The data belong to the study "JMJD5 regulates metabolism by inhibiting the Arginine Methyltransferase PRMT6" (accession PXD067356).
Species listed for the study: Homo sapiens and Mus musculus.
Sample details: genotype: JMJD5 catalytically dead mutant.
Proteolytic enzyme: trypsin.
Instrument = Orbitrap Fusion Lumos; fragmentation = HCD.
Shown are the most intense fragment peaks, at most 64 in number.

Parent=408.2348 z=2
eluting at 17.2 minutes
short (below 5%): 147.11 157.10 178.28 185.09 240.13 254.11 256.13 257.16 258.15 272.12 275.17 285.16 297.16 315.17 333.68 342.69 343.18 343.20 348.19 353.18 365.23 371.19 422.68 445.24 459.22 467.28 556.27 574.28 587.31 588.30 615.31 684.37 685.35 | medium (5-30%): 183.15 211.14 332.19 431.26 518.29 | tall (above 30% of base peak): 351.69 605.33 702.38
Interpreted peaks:
* 147.11 = y1 +K
* 275.17 = y2 +Q
* 332.19 = y3 +G
* 431.26 = y4 +V
* 518.29 = y5 +S
* 605.33 = y6 +S
* 702.38 = y7 +P
* 351.69 = y7++
* 211.14 = b2 +LP
* 257.16 = y2-H2O
* 258.15 = y2-NH3
* 315.17 = y3-NH3
* 587.31 = y6-H2O
* 588.30 = y6-NH3
* 684.37 = y7-H2O
* 685.35 = y7-NH3
* 342.69 = y7-H2O++
* 343.18 = y7-NH3++
* 183.15 = a2
* 157.10 = VG internal
* 185.09 = PS internal
* 254.11 = PSS-H2O internal
* 272.12 = PSS internal
* 285.16 = VGQ internal
* 371.19 = PSSV internal
* 556.27 = PSSVGQ internal
Match: LPSSVGQK (99%)
Molecular formula: C35H62N10O12
Backbone bonds with an ion: 7 of 7
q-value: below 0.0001
Neutral mass: 814.455 Da